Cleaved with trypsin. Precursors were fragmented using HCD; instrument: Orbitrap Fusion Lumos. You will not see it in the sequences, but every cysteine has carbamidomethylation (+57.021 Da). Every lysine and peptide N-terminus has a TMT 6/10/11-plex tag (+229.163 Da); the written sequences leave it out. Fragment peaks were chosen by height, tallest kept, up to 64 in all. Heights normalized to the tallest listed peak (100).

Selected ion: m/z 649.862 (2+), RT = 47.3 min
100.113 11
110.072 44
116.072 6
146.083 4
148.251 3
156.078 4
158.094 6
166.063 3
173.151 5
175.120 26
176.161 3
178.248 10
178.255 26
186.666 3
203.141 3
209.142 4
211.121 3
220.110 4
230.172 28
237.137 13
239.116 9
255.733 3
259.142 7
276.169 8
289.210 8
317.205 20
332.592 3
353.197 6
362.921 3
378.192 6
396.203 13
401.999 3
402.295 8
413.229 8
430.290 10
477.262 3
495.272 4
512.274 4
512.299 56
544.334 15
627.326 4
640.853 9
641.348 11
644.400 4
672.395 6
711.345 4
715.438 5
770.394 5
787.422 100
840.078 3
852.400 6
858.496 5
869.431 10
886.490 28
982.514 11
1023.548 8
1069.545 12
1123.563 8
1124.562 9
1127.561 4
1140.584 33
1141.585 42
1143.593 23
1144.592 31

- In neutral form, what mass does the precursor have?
  1297.709 Da [(m/z − 1.00728) × 2].

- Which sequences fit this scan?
  SLNQDVHTR 0.99

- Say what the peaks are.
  {"110.072": "immonium H", "158.094": "y1-NH3", "175.120": "y1", "209.142": "int VH-CO", "211.121": "int HT-CO", "230.172": "intact tag", "237.137": "int VH", "239.116": "int HT", "259.142": "y2-NH3", "276.169": "y2", "289.210": "a1", "317.205": "b1", "396.203": "y3-NH3", "402.295": "a2", "413.229": "y3", "430.290": "b2", "495.272": "y4-NH3", "512.274": "b7 2+", "512.299": "y4", "544.334": "b3", "627.326": "y5", "640.853": "precursor-H2O 2+", "641.348": "precursor-NH3 2+", "644.400": "a4", "672.395": "b4", "770.394": "b5-NH3", "787.422": "b5", "852.400": "y7-NH3", "858.496": "a6", "869.431": "y7", "886.490": "b6", "982.514": "y8", "1023.548": "b7"}

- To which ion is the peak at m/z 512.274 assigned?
  m/z 512.274 corresponds to b7 2+, i.e. the first 7 residues (SLNQDVH), charge 2+.

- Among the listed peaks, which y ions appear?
  y1, y2, y3, y4, y5, y7 and y8.

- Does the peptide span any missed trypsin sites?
  No, none.